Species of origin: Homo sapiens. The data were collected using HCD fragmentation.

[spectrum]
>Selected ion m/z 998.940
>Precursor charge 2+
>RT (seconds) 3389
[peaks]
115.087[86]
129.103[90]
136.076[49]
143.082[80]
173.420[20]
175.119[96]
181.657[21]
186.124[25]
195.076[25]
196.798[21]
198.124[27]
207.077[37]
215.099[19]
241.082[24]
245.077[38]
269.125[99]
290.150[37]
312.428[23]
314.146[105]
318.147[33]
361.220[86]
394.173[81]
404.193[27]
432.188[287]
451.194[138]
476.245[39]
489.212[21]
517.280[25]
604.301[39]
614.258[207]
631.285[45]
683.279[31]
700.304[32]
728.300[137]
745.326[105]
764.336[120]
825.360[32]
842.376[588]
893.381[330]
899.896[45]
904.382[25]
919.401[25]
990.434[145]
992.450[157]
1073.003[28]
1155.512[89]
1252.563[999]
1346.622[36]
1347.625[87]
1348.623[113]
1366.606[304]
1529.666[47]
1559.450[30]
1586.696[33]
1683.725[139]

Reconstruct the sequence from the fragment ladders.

Converting the precursor at m/z 998.940 (2+) to neutral mass gives 1995.865 Da.

y series (read from the C-terminus; start 19.018, water plus a proton):
y1 175.119: +156.101 = R
y3 361.220: +186.101 = possibly S + V (order not shown)
y4 476.245: +115.025 = D
y5 604.301: +128.056 = Q
y6 764.336: +160.035 = C(+57.02)
y7 893.381: +129.045 = E
y8 992.450: +99.069 = V
y9 1155.512: +163.062 = Y
y10 1252.563: +97.051 = P
y11 1366.606: +114.043 = N
y12 1529.666: +163.060 = Y
y13 1586.696: +57.030 = G
Last y -> MH+ (whole peptide): 410.18 = an unread stretch

Reading the b ions from the N-terminus, with a proton (1.007) as the start:
b2 143.082: +142.075 = maybe A + A
b4 314.146: +171.064 = possibly G + N (order not shown)
b(n) 631.285: +317.139 = possibly M + W (order not shown)
b(n) 745.326: +114.041 = N
b(n) 842.376: +97.050 = P

Across the two ladders, b 314.146 to the complement of y 1586.696: 97.04 = P

Combined: {142.075}{171.064}PGYNPYVEC(cam)QD{186.101}R. These steps give only the mass of each gap.

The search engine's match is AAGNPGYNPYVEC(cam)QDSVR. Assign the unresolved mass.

AA weighs 142.074, for the gap of 142.075.
GN weighs 171.064, for the gap of 171.064.
SV weighs 186.100, for the gap of 186.101.
Calculated mass 1995.874 Da; observed 1995.865 Da.

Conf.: very high
Interpreted peaks: 115.087 a2; 136.076 imm Y; 143.082 b2; 175.119 y1; 269.125 int(GNP); 314.146 b4; 318.147 int(PGY); 361.220 y3; 394.173 b5-17; 432.188 int(NPGY); 451.194 b6-17; 476.245 y4; 604.301 y5; 614.258 b7-17; 631.285 b7; 728.300 b8-17; 745.326 b8; 764.336 y6; 825.360 b9-17; 842.376 b9; 893.381 y7; 919.401 y16-17^2; 990.434 p-17^2; 992.450 y8; 1155.512 y9; 1252.563 y10; 1366.606 y11; 1529.666 y12; 1586.696 y13